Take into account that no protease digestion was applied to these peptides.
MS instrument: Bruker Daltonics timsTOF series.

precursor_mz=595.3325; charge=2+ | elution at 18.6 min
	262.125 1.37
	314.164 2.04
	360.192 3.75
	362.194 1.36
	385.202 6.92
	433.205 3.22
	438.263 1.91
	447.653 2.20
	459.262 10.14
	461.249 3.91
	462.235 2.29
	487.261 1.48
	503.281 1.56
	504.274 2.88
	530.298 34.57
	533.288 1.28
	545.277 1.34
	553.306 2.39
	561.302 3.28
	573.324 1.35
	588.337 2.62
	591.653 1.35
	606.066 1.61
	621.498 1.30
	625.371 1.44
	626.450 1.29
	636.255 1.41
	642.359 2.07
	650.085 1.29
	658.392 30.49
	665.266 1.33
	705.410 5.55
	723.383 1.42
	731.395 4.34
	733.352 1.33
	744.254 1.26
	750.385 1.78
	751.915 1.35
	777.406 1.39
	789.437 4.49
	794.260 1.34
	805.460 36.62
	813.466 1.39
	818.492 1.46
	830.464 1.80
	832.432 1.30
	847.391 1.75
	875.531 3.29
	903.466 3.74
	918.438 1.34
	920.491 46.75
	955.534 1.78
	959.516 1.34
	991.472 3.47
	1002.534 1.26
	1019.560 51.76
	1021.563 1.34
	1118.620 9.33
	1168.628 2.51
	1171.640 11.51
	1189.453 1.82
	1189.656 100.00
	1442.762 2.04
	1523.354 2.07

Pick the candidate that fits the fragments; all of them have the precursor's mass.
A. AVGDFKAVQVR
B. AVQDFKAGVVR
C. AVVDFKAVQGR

The answer is AVVDFKAVQGR, option C.

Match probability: 99%
Fragment annotation: 1189.656 parent, 1019.560 y9, 920.491 y8, 805.460 y7, 530.298 y5, 658.392 y6, 459.262 y4, 1118.620 y10, 385.202 b4, 731.395 b7, 360.192 y3, 903.466 y8-NH3, 462.235 int(DFKA), 642.359 b6-H2O, 314.164 int(VVD), 830.464 b8, 1002.534 y9-NH3